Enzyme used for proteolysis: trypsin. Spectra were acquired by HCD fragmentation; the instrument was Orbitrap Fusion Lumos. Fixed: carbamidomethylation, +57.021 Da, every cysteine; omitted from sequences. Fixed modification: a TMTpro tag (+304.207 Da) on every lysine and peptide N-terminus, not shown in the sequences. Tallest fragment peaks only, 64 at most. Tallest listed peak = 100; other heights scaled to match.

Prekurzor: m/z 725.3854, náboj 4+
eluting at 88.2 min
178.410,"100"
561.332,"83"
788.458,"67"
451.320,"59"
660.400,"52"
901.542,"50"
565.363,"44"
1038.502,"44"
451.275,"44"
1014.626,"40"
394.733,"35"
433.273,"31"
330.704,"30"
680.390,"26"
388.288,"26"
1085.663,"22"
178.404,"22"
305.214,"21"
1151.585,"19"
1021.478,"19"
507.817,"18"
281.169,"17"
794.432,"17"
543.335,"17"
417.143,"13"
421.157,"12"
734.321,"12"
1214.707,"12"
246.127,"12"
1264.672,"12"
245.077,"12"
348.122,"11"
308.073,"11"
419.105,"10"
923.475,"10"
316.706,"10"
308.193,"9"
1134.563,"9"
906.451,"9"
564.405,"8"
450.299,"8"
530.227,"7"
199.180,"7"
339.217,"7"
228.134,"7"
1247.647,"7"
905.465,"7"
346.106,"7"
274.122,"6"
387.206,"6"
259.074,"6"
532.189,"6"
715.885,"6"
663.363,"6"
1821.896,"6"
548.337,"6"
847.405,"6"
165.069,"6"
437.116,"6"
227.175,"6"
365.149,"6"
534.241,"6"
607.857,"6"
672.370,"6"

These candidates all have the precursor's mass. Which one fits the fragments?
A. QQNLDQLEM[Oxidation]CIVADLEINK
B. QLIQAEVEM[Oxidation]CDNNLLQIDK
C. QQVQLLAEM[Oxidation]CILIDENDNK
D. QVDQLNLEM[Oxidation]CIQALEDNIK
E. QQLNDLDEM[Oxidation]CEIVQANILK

C: QQVQLLAEM[Oxidation]CILIDENDNK.

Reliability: 0.99
Labelled peaks: {"y(1)": 451.32, "y(2)": 565.36, "y(3)": 680.39, "y(4)": 794.43, "y(5)": 923.48, "y(6)": 1038.50, "y(7)": 1151.59, "y(8)": 1264.67, "b(1)": 433.27, "b(2)": 561.33, "b(3)": 660.40, "b(4)": 788.46, "b(5)": 901.54, "b(6)": 1014.63, "b(7)": 1085.66, "b(8)": 1214.71, "y(2)-NH3": 548.34, "y(3)-NH3": 663.36, "y(5)-H2O": 905.47, "y(5)-NH3": 906.45, "y(6)-NH3": 1021.48, "y(7)-NH3": 1134.56, "y(8)-NH3": 1247.65, "int(LL-CO)": 199.18, "int(LL)": 227.18, "int(QV)": 228.13, "int(DE)": 245.08, "int(CI-CO)": 246.13, "int(CI)": 274.12, "int(M[Oxidation]C)": 308.07, "int(AEM[Oxidation])": 348.12, "int(CIL)": 387.21, "int(EM[Oxidation]C-H2O)": 419.11, "int(M[Oxidation]CI)": 421.16, "int(EM[Oxidation]C)": 437.12, "int(M[Oxidation]CIL)": 534.24, "whole tag": 305.21}